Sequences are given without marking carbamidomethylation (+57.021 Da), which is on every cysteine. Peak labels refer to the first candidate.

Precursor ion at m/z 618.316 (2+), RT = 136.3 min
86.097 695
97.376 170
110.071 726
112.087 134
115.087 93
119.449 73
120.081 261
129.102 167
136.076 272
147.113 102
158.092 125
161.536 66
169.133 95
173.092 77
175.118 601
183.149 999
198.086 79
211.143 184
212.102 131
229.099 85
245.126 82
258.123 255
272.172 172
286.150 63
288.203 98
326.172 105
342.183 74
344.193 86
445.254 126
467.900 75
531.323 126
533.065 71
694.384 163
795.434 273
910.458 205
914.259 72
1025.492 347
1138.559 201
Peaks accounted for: 175.118 [y1 +R]; 288.203 [y2 +I]; 531.323 [y5 +ATA]; 694.384 [y6 +Y]; 795.434 [y7 +T]; 910.458 [y8 +D]; 1025.492 [y9 +D]; 1138.559 [y10 +L]; 211.143 [b2 +PL]; 326.172 [b3 +D]; 158.092 [y1-NH3]; 183.149 [a2]; 173.092 [int(AT)]; 86.097 [L/I immonium]; 112.087 [R-NH3 immonium]; 136.076 [Y immonium]
Proposed sequence: PLDDTYATAIR (confident)
Modifications: none; Molecular formula: C54H86N14O19; Calculated mass: 1234.6194 Da; Backbone bonds with an ion: 8 of 10; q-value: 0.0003; Protein match: Elongation factor Tu, chloroplastic (CHLRE_12g516200v5, A8JHX9); Location: 360-370

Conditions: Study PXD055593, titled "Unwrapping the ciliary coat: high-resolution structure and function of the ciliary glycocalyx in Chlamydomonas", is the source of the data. The sample comes from Chlamydomonas reinhardtii. Recorded for this sample: strain: M32; genotype: wild type; material: isolated cilia. Digestion: trypsin. MS/MS on Q Exactive HF, fragmentation by HCD.